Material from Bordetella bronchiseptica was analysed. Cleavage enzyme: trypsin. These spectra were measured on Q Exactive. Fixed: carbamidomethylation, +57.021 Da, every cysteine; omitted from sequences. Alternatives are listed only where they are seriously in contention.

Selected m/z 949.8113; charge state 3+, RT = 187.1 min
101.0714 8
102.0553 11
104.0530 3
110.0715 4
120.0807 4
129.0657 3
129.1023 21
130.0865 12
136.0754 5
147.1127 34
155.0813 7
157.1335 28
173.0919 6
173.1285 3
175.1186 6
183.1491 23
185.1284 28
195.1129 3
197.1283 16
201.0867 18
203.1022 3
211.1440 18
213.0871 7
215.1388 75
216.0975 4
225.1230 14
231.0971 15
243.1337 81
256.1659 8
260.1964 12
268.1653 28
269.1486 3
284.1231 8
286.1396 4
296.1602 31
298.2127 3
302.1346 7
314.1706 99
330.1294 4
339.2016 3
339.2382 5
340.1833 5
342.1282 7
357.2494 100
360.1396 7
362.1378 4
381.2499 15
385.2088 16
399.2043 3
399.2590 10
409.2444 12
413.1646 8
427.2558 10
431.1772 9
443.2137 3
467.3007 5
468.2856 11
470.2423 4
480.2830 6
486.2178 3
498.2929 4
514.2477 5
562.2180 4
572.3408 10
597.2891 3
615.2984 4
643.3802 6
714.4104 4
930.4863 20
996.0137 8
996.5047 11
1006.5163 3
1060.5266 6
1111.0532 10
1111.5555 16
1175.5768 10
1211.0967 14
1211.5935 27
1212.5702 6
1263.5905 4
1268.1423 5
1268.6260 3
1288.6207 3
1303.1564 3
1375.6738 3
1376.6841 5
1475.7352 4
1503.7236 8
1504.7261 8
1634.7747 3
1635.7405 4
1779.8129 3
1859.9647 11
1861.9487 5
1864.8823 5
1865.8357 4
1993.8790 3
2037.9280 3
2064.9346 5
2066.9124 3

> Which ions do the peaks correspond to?
101.0714 = Imm-Q, 102.0553 = a1+, 104.0530 = Imm-M, 129.1023 = y1-H2O+, 130.0865 = y1-NH3+, 136.0754 = Imm-Y, 147.1127 = y1+, 155.0813 = int. PG, 157.1335 = int. LA-CO, 173.0919 = int. AE-CO, 183.1491 = int. PL-CO, 185.1284 = int. LA, 201.0867 = int. AE, 203.1022 = int. ET-CO, 211.1440 = int. PL, 213.0871 = int. ET-H2O, 215.1388 = a2+, 216.0975 = int. SQ, 225.1230 = b2-H2O+, 231.0971 = int. ET, 243.1337 = b2+, 256.1659 = int. AIA, 260.1964 = y2+, 268.1653 = int. PGL, 284.1231 = int. AET-H2O, 296.1602 = b3-H2O+, 298.2127 = int. LAI, 302.1346 = int. AET, 314.1706 = b3+, 339.2016 = int. QPL, 339.2382 = y3-H2O+, 342.1282 = int. ETE-H2O, 357.2494 = y3+, 360.1396 = int. ETE, 362.1378 = int. TEM, 385.2088 = int. AIAE, 399.2043 = int. MPGL, 399.2590 = a4+, 409.2444 = b4-H2O+, 427.2558 = b4+, 431.1772 = int. AETE, 467.3007 = y4-H2O+, 468.2856 = y4-NH3+, 470.2423 = int. PGLMA, 480.2830 = b5-H2O+, 498.2929 = b5+, 572.3408 = y5+, 643.3802 = y6+, 714.4104 = y7+, 930.4863 = y17++, 996.0137 = y18++, 1006.5163 = y9+, 1060.5266 = y19++, 1111.0532 = y20++, 1111.5555 = y20++ isotope, 1175.5768 = y21++, 1211.0967 = y22++, 1211.5935 = y22++ isotope, 1303.1564 = y24++, 1859.9647 = y17+

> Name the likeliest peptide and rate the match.
ELAIAETEMPGLMAIRDEYAASQPLK, probability 99%

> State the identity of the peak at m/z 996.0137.
The m/z 996.0137 peak is y18++, meaning the last 18 residues (MPGLMAIRDEYAASQPLK), charge 2+.

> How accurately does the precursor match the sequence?
Theoretical m/z = 949.8137, thus error = -2.6 ppm.

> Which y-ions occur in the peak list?
y1, y2, y3, y5, y6, y7, y9, y17, y18, y19, y20, y21, y22 and y24.

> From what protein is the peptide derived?
Adenosylhomocysteinase (ahcY, Q7WQX5), residues 26 to 51.